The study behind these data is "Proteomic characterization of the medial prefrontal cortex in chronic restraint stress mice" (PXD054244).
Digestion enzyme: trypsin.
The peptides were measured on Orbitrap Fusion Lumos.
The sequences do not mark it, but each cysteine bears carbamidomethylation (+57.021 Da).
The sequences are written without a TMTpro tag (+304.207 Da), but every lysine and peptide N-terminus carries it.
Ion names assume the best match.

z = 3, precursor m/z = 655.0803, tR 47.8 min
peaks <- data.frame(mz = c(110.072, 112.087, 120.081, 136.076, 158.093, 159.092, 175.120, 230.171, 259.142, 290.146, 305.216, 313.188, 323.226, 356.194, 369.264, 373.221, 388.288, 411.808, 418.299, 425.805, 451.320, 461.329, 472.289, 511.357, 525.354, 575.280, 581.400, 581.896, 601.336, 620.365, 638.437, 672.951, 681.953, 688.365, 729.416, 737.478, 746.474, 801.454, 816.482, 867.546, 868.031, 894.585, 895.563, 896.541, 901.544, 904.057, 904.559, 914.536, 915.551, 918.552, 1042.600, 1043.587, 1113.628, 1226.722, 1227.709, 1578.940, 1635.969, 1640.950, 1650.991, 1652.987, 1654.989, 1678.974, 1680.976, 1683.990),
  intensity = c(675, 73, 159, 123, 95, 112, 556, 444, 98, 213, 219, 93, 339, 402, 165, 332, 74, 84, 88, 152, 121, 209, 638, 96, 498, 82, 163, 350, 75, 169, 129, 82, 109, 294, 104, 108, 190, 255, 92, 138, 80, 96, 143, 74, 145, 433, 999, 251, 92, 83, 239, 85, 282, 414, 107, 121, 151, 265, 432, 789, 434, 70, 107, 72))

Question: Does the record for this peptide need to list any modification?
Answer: Modifications to report: none.

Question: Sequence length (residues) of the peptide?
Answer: 12 residues long.

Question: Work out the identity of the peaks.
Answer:
* 175.120 = y1+ +R
* 373.221 = y3+ +PT
* 472.289 = y4+ +V
* 601.336 = y5+ +E
* 688.365 = y6+ +S
* 801.454 = y7+ +L
* 914.536 = y8+ +L
* 1042.600 = y9+ +Q
* 1113.628 = y10+ +A
* 1226.722 = y11+ +L
* 369.264 = b1++ +K
* 425.805 = b2++ +L
* 461.329 = b3++ +A
* 525.354 = b4++ +Q
* 581.896 = b5++ +L
* 638.437 = b6++ +L
* 681.953 = b7++ +S
* 746.474 = b8++ +E
* 158.093 = y1-NH3+
* 259.142 = y2-NH3+
* 356.194 = y3-NH3+
* 672.951 = b7-H2O++
* 737.478 = b8-H2O++
* 313.188 = int. LAQ
* 112.087 = immonium R-NH3
* 305.216 = whole tag

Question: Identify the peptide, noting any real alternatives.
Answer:
1. KLAQLLSEVPTR, 99%

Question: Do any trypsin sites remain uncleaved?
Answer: 1; cleavage was missed after K1.

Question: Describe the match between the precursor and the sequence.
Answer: The expected m/z is 655.0780, making the error +3.4 ppm.